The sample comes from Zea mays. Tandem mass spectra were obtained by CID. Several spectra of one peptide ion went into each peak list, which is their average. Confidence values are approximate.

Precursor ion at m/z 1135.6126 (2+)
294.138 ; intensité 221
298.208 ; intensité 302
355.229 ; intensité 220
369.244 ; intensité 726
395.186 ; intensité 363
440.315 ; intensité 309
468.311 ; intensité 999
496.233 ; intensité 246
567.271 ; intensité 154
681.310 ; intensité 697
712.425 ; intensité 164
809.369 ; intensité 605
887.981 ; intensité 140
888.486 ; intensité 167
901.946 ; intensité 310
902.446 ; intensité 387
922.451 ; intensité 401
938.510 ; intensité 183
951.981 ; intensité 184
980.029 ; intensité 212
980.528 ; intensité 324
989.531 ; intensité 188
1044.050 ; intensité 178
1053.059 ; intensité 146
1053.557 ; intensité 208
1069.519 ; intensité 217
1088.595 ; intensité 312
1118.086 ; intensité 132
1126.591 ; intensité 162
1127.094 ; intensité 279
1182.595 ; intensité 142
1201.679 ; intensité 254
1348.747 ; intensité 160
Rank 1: ALLAVPDTHAVLFLQGGATTQF
Match probability: 99%
PTMs: none; Calculated mass: 2269.2107 Da; Intensity explained: 93%; Bonds covered: 14 of 21; Order not fixed by the main ion series: A1-L3, P6-A10
Matched peaks:
* 294.138 = y2
* 298.208 = b3
* 369.244 = b4
* 395.186 = y3
* 440.315 = a5
* 468.311 = b5
* 496.233 = y4
* 567.271 = y5
* 681.310 = y7
* 809.369 = y8
* 887.981 = b18++
* 888.486 = b18++ M+1
* 901.946 = y17++
* 902.446 = y17++ M+1
* 922.451 = y9
* 938.510 = b19++
* 980.029 = b20-H2O++
* 980.528 = b20-NH3++
* 989.531 = b10
* 1044.050 = b21-H2O++
* 1053.059 = b21++
* 1053.557 = b21++ M+1
* 1069.519 = y10
* 1088.595 = b11
* 1126.591 = prec-H2O++
* 1127.094 = prec-NH3++
* 1182.595 = y11
* 1201.679 = b12
* 1348.747 = b13